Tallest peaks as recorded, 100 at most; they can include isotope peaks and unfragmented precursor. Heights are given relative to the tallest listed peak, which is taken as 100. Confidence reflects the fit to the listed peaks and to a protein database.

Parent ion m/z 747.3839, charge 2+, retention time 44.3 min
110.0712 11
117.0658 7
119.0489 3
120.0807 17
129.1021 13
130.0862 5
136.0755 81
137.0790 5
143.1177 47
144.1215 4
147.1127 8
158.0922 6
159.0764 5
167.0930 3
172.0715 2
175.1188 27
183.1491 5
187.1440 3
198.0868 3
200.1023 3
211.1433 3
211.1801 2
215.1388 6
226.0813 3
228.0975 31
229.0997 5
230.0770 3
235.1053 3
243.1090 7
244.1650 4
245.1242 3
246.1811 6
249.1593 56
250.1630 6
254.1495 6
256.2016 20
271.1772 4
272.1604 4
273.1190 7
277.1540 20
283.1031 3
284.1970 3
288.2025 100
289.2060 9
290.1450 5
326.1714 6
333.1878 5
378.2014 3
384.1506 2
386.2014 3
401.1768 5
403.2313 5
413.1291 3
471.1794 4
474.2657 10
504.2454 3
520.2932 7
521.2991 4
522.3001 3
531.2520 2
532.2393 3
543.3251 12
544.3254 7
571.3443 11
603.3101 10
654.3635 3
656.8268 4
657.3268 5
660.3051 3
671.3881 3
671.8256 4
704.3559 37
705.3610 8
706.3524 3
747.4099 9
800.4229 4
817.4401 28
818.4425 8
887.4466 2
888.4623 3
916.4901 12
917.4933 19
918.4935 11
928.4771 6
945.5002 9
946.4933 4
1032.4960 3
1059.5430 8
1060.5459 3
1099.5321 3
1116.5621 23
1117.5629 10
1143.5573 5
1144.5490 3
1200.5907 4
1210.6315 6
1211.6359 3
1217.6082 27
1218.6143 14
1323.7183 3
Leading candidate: YLTGNQLTEADIR (very high)
PTMs: none | Calculated monoisotopic mass: 1492.7522 Da | Share of listed intensity explained: 59% | Bond coverage: 11 of 12 | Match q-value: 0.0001 | Taxon: Escherichia coli | Measured neutral mass: 1492.753 Da | Order taken from the database: Y1-L2
Peaks accounted for: 175.1188 y1 | 288.2025 y2 | 403.2313 y3 | 474.2657 y4 | 603.3101 y5 | 704.3559 y6 | 817.4401 y7 | 945.5002 y8 | 1059.5430 y9 | 1116.5621 y10 | 1217.6082 y11 | 277.1540 b2 | 378.2014 b3 | 158.0922 y1-NH3 | 271.1772 y2-NH3 | 386.2014 y3-NH3 | 928.4771 y8-NH3 | 1099.5321 y10-NH3 | 1200.5907 y11-NH3 | 531.2520 b5-H2O | 532.2393 b5-NH3 | 249.1593 a2 | 159.0764 int TG | 172.0715 int GN | 187.1440 int LT-CO | 215.1388 int LT | 243.1090 int NQ | 254.1495 int LTG-H2O | 272.1604 int LTG | 273.1190 int TGN | 401.1768 int TGNQ | 136.0755 imm. Y | 137.0790 imm. Y isotope | 250.1630 a2 isotope | 289.2060 y2 isotope | 705.3610 y6 isotope | 818.4425 y7 isotope | 1060.5459 y9 isotope | 1117.5629 y10 isotope | 1218.6143 y11 isotope

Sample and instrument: Derived from Escherichia coli. The digest was prepared with trypsin. The instrument was Q Exactive, and the fragmentation method was HCD.